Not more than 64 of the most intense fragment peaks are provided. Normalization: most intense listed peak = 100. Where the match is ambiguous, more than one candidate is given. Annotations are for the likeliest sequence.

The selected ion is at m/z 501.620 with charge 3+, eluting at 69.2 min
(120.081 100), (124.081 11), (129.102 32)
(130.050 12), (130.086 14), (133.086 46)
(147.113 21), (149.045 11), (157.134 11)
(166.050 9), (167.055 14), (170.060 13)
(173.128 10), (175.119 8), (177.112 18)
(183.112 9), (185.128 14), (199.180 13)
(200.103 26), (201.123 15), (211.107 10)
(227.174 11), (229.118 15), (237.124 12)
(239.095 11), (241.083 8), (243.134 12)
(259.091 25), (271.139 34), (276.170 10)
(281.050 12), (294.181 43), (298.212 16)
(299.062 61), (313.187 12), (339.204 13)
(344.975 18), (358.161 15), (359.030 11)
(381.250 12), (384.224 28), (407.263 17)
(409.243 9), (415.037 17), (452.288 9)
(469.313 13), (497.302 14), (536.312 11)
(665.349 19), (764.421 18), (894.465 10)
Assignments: imm F 120.081 | y1-H2O+ 129.102 | y1-NH3+ 130.086 | y1+ 147.113 | b2+ 200.103 | b3+ 271.139 | y2-H2O+ 276.170 | y2+ 294.181 | internal-ALL 298.212 | internal-QAL 313.187 | internal-EVE 358.161 | b4+ 384.224 | y3+ 407.263 | a5+ 469.313 | b5+ 497.302 | y4+ 536.312 | y5+ 665.349 | y6+ 764.421
Candidates:
1. AQALLLEVEEIFK | 0.99
Elemental formula: C70H115N15O21
Share of listed intensity explained: 47%
Backbone bonds with an ion: 10 of 12
Protein's organism: Mus musculus
Precursor neutral mass: 1501.838 Da

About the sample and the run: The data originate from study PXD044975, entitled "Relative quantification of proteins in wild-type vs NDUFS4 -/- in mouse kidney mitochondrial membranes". The sample comes from Mus musculus. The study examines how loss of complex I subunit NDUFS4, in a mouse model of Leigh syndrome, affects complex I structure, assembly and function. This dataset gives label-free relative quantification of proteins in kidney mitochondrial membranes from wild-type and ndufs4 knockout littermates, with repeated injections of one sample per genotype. Sample conditions: material: kidney mitochondrial membranes; genotype: wild type; health: healthy; time: age 4-5 weeks. Proteolysis was carried out with trypsin. Mass spectrometer Q Exactive HF, fragmentation HCD.